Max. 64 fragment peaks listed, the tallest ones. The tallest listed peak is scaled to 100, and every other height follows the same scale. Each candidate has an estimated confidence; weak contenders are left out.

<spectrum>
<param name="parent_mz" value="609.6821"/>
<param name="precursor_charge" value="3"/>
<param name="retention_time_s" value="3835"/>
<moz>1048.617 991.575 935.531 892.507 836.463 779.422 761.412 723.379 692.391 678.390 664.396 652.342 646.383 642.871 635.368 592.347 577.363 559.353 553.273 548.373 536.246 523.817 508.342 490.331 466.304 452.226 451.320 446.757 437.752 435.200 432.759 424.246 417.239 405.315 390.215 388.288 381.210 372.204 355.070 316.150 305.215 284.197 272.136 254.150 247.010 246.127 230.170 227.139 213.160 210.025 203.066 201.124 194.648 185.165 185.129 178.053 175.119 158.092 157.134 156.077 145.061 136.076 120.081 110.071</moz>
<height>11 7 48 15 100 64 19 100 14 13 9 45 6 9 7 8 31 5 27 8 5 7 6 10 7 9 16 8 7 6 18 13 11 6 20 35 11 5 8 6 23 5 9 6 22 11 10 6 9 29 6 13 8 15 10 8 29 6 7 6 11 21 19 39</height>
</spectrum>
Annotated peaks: 175.119 y1 +R; 452.226 y3 +YN; 553.273 y4 +T; 652.342 y5 +V; 723.379 y6 +A; 836.463 y7 +I; 935.531 y8 +V; 1048.617 y9 +I; 145.061 b2 +SG; 577.363 b3 +K(+304.21); 664.396 b4 +S; 779.422 b5 +D; 390.215 b5++; 892.507 b6 +I; 446.757 b6++; 991.575 b7 +V; 158.092 y1-NH3; 272.136 y2-NH3; 435.200 y3-NH3; 536.246 y4-NH3; 559.353 b3-H2O; 646.383 b4-H2O; 761.412 b5-H2O; 381.210 b5-H2O++; 437.752 b6-H2O++; 157.134 internal IA-CO; 185.129 internal IA; 185.165 internal IV-CO; 201.124 internal VT; 203.066 internal SD; 213.160 internal IV; 284.197 internal VIA; 316.150 internal SDI; 490.331 internal GK(+304.21); 635.368 internal K(+304.21)SD; 692.391 internal GK(+304.21)SD; 136.076 imm Y; 305.215 whole tag
Proposed peptides:
1. SGK(+304.21)SDIVIAVTYNR | 99%
PTMs: a TMTpro tag on K3
Monoisotopic mass: 1826.0223 Da
Bonds covered: 11 of 13
From protein: Methylcrotonoyl-CoA carboxylase subunit alpha, mitochondrial (Mccc1, Q99MR8)
Protein's organism: Mus musculus
Precursor neutral mass: 1826.024 Da
Order taken from the database: S1-G2, Y12-N13

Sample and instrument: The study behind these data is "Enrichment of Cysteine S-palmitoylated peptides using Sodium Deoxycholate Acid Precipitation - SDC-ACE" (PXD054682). Species in the dataset: Acyrthosiphon pisum and Mus musculus. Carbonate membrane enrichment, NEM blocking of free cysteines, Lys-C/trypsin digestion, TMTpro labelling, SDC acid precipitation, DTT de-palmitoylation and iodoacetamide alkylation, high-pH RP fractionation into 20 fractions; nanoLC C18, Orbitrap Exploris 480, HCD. Recorded for this sample: material: tissue membrane protein fraction (pooled TMT mix of six tissues); tmt channels: kidney, heart, brain, liver, brown adipose tissue, white adipose tissue (2 replicates each), tissue mixture; extract: SDC-ACE enriched de-palmitoylated peptides; method: TMTpro labelling, high pH RP fractionation, Orbitrap Exploris 480, HCD; fraction: high pH fraction 05. The peptides result from digestion with trypsin. Ion dissociation was performed by HCD.